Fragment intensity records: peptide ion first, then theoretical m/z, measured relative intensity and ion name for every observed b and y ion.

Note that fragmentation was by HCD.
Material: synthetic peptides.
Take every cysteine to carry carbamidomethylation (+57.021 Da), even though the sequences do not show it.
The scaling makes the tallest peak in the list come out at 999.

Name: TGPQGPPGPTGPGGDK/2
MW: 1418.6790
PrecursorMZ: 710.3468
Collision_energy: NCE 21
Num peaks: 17
147.113 66 y1
384.188 264 b4
441.209 349 b5
473.235 53 y5
490.246 50 y11^2+
530.257 84 y6
538.262 88 b6
631.305 999 y7
631.312 999 y14^2+
659.823 88 y15^2+
692.336 55 b8
728.357 84 y8
785.379 49 y9
882.432 119 y10
890.437 68 b10
979.484 567 y11
1036.506 320 y12

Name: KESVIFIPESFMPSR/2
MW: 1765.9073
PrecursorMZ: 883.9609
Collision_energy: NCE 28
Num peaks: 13
175.119 161 y1
258.145 89 b2
427.197 102 y7^2+
444.245 116 b4
557.329 132 b5
704.398 118 b6
817.482 360 b7
950.440 999 y8
1063.524 279 y9
1210.593 533 y10
1323.677 269 y11
1509.777 167 y13
1638.820 122 y14

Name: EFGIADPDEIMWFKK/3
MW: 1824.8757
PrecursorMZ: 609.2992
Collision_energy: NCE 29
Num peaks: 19
147.113 44 y1
275.208 39 y2
277.118 37 b2
334.140 16 b3
422.276 53 y3
491.265 11 y7^2+
548.778 13 y8^2+
597.305 999 y9^2+
608.355 87 y4
654.818 158 y10^2+
690.337 306 y11^2+
739.396 126 y5
746.879 16 y12^2+
775.390 127 y13^2+
852.480 63 y6
981.523 71 y7
1096.550 71 y8
1193.602 150 y9
1308.629 14 y10

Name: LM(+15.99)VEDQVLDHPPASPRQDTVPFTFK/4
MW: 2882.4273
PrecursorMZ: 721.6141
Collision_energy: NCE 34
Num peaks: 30
147.113 426 y1
261.127 693 b2
294.181 410 y2
360.195 164 b3
395.229 189 y3
489.238 28 b4
542.297 53 y4
563.298 203 y15^3+
608.985 65 y16^3+
639.350 402 y5
647.327 59 y17^3+
668.356 72 y11^2+
685.022 43 y18^3+
711.872 46 y12^2+
718.044 74 y19^3+
747.391 48 y13^2+
760.731 80 y20^3+
795.917 277 y14^2+
799.073 112 y21^3+
830.409 69 b22^3+
839.466 51 y7
842.087 212 y22^3+
844.444 999 y15^2+
875.110 451 y23^3+
912.973 233 y16^2+
924.122 71 y24^3+
970.487 126 y17^2+
1027.029 169 y18^2+
1076.563 129 y19^2+
1082.552 84 y9

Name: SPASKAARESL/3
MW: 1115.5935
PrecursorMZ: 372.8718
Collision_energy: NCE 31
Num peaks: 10
132.102 247 y1
431.243 184 y8^2+
466.762 244 y9^2+
504.278 213 y4
515.288 206 y10^2+
575.315 552 y5
646.352 999 y6
774.447 203 y7
861.479 251 y8
932.516 251 y9

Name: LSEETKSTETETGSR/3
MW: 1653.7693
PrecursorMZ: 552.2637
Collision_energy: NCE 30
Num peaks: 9
175.119 118 y1
201.123 264 b2
325.659 110 y6^2+
420.220 269 y4
650.310 329 y6
663.313 295 y12^2+
727.834 617 y13^2+
771.350 999 y14^2+
779.353 154 y7

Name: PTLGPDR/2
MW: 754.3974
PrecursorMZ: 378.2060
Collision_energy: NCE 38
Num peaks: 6
175.119 921 y1
199.108 280 b2
387.199 141 y3
444.220 832 y4
557.304 811 y5
658.352 999 y6

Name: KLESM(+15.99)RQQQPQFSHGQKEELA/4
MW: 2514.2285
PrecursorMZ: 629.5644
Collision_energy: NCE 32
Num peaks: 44
203.139 999 y2
242.186 279 b2
332.182 76 y3
371.229 176 b3
381.202 77 b6^2+
382.524 30 y10^3+
382.529 30 b9^3+
414.880 48 b10^3+
425.211 37 y11^3+
456.233 477 y8^2+
457.561 65 y12^3+
457.566 65 b11^3+
461.224 28 y4
499.749 144 y9^2+
509.261 269 b8^2+
535.600 21 b13^3+
573.283 907 y10^2+
573.290 907 b9^2+
581.286 150 b14^3+
589.319 126 y5
605.296 113 b5
621.817 217 b10^2+
637.312 145 y11^2+
637.654 164 y16^3+
642.979 536 b16^3+
685.678 233 b17^3+
685.839 740 y12^2+
685.846 740 b11^2+
715.676 228 y18^3+
728.692 251 b18^3+
758.690 639 y19^3+
759.380 673 b12^2+
771.706 829 b19^3+
774.399 417 y7
796.385 678 y20^3+
802.896 250 b13^2+
809.401 125 b20^3+
871.426 44 b14^2+
899.936 58 b15^2+
911.458 166 y8
963.966 82 b16^2+
998.490 100 y9
1145.559 96 y10
1145.573 96 b9

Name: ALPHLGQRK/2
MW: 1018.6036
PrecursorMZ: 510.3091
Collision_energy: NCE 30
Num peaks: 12
147.113 47 y1
185.128 36 b2
282.181 4 b3
369.722 146 y6^2+
418.248 999 y7^2+
419.240 19 b4
474.791 27 y8^2+
488.294 106 y4
532.324 16 b5
601.378 146 y5
738.437 52 y6
835.490 153 y7